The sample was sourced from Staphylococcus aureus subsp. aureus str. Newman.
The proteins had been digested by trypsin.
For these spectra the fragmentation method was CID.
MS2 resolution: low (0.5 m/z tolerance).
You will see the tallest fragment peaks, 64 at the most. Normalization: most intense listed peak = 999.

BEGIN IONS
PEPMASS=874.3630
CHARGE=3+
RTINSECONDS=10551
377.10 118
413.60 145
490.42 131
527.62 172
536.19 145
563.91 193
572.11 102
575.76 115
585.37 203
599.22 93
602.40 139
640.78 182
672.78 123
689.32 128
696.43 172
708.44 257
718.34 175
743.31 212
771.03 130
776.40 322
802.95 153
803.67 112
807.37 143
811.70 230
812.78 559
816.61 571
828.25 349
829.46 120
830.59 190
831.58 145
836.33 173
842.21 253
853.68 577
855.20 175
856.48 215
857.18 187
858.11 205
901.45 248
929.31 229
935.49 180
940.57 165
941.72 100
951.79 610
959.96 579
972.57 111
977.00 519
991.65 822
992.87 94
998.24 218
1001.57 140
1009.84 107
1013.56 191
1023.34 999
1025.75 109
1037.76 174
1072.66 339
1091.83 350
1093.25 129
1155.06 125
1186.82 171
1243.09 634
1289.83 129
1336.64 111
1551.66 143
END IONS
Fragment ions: 857.18 is y7, 972.57 is y8 +D, 1009.84 is y17^2+, 940.57 is b16^2+, 998.24 is b17^2+ +D, 816.61 is b14-H2O^2+, 718.34 is b6 or b12^2+
Putative IDs: {"VMDEQDNEIEMTDVDDDDVVER(+10.01)": 0.80, "another sequence or form": 0.20}